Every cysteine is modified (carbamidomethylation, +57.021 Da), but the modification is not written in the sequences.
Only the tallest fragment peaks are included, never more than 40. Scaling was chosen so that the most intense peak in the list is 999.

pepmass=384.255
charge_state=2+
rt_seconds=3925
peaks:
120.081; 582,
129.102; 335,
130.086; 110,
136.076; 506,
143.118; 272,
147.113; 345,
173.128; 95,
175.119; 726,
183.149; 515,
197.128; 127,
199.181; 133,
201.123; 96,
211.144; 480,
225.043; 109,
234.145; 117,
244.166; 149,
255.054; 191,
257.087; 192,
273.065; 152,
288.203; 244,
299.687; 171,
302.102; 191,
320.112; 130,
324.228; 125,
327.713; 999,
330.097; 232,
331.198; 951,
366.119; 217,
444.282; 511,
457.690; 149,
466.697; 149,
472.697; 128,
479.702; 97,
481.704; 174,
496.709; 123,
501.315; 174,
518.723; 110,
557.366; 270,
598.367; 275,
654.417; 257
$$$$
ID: LPILPSK - 0.55; or LPLLSPK - 0.40
The evidence is split between these peptides.
Measured neutral mass: 766.495 Da
Matched peaks, assuming the first:
- y1-H2O+, 129.102
- y1-NH3+, 130.086
- y1+, 147.113
- a2+, 183.149
- b2+, 211.144
- y2+, 234.145
- b3+, 324.228
- y6++, 327.713
- y3+, 331.198
- y4+, 444.282
- y5+, 557.366
- y6+, 654.417

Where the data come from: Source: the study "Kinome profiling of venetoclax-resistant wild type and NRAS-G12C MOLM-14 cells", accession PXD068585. The origin of the sample is Homo sapiens. Experimental condition: strain: MOLM-14; material: cells; genotype: NRAS G12C; extract: multiplexed kinase inhibitor bead enrichment. Digest: trypsin. Mass spectrometer Q Exactive HF, fragmentation HCD.